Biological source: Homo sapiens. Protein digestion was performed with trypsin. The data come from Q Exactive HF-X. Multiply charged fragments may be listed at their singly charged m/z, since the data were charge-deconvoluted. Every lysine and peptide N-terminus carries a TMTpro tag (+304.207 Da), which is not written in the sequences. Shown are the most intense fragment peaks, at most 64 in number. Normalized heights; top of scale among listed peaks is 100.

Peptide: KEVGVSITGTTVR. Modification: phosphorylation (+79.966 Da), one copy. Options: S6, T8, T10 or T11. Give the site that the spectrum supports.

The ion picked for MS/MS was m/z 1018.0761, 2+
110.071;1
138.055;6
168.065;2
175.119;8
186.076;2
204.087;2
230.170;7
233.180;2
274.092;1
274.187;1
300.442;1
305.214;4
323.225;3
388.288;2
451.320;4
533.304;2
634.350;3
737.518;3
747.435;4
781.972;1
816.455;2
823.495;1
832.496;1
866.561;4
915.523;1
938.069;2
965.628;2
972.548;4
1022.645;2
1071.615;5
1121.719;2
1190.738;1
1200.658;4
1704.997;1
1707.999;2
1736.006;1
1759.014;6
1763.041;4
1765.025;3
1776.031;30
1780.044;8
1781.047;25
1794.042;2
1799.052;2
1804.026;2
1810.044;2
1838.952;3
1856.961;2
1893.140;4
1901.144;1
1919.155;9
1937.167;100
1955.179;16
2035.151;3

Assigned site S6: KEVGVS[Phospho]ITGTTVR. Fits S6, not T8: y6 at 634.350 and y7 at 747.435. Fits S6, not T10: y5 at 533.304, y6 at 634.350 and y7 at 747.435. Take y5 at 533.304, y6 at 634.350 and y7 at 747.435: this evidence fits S6 and not T11.

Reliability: 0.99
Annotation:
- y1, 175.119
- y2, 274.187
- y5, 533.304
- y6, 634.350
- y7, 747.435
- b1, 737.518
- b2, 866.561
- b3, 965.628
- b4, 1022.645
- b5, 1121.719
- y8-H3PO4, 816.455
- y9-H3PO4, 915.523
- y10-H3PO4, 972.548
- y11-H3PO4, 1071.615
- y12-H3PO4, 1200.658
- b6-H3PO4, 1190.738
- b10-H3PO4(2+), 781.972
- b11-H3PO4(2+), 832.496
- b12-H3PO4, 1763.041
- prec, 2035.151
- intact tag, 305.214